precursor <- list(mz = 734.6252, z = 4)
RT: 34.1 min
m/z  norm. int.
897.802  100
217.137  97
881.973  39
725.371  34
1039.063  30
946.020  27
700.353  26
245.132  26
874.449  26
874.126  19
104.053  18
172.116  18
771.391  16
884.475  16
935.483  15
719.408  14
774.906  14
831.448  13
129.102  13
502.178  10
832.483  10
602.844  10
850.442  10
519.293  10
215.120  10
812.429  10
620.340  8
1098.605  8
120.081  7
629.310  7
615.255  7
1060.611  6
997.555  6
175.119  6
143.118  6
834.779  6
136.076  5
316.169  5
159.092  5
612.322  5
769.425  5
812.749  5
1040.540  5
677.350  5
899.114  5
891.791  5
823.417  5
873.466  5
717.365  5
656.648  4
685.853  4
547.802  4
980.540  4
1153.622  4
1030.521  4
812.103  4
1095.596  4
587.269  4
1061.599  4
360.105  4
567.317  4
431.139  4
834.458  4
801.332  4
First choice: MIAADEDIWKTLVPEEAHRSALHFR
Confidence: strong
Error: -3.2 ppm; Matched intensity: 60%; Protein: Nicotinate-nucleotide adenylyltransferase (Amuc_2124, B2UPQ5); Residues: 438-462; Taxon: Akkermansia muciniphila
Marked peaks: 175.119 (y1), 547.802 (y9++), 612.322 (y10++), 725.371 (y12++), 774.906 (y13++), 831.448 (y14++), 881.973 (y15++), 946.020 (y16++), 1039.063 (y17++), 1095.596 (y18++), 812.103 (y20+++), 850.442 (y21+++), 874.126 (y22+++), 897.802 (y23+++), 935.483 (y24+++), 245.132 (b2), 316.169 (b3), 873.466 (y15-NH3++), 217.137 (a2), 360.105 (internal DED), 431.139 (internal ADED), 104.053 (Imm-M), 120.081 (Imm-F), 159.092 (Imm-W)

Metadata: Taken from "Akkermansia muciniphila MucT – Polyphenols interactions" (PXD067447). Derived from Akkermansia muciniphila ATCC BAA-835. Sample conditions: strain: MucT (ATCC BAA-835); material: cells; medium: basal medium; treatment: vehicle control; time: 12 h. Protein digestion was performed with trypsin. Run on Orbitrap Exploris 480, fragmented with HCD.